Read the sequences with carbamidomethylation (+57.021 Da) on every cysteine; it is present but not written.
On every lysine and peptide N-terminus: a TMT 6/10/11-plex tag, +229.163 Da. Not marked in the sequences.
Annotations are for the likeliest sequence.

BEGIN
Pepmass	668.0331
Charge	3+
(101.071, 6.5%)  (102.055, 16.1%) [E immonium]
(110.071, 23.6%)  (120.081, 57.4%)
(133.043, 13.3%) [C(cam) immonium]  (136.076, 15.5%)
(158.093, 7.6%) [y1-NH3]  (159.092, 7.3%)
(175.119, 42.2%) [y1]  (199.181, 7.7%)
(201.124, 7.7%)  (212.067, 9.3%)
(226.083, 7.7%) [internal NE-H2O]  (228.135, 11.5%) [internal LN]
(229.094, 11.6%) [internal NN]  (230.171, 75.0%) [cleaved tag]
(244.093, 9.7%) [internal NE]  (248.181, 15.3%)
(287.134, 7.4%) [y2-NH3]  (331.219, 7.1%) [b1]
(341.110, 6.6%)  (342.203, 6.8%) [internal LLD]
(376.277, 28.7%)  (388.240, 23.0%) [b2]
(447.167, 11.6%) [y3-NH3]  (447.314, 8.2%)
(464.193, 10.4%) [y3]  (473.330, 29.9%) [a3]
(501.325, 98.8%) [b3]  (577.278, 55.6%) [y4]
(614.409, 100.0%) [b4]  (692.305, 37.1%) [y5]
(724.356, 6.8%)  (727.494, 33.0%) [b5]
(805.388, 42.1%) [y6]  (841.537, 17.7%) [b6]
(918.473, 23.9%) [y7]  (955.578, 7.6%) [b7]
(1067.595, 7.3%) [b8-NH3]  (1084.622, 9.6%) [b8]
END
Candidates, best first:
* TGIILNNELLDLCER, probability 99%
Mods: only the fixed ones
Calculated monoisotopic mass: 2001.0768 Da
Error: +0.4 ppm
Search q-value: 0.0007
Species: Homo sapiens
Observed mass: 2001.077 Da
Order taken from the database: C13-E14

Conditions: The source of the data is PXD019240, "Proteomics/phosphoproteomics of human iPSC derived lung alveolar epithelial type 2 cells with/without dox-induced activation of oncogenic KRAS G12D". Sample organism: Homo sapiens. Experimental condition: strain: iPSC line with NKX2-1 GFP and SFTPC tdTomato reporters; material: iPSC-derived alveolar epithelial type 2 cells; genotype: doxycycline-inducible KRAS G12D in AAVS1; extract: whole proteome; tmt mix: doxycycline vs vehicle. The proteins had been digested by trypsin. The data come from Q Exactive HF-X. Multiply charged fragments may be listed at their singly charged m/z, since the data were charge-deconvoluted.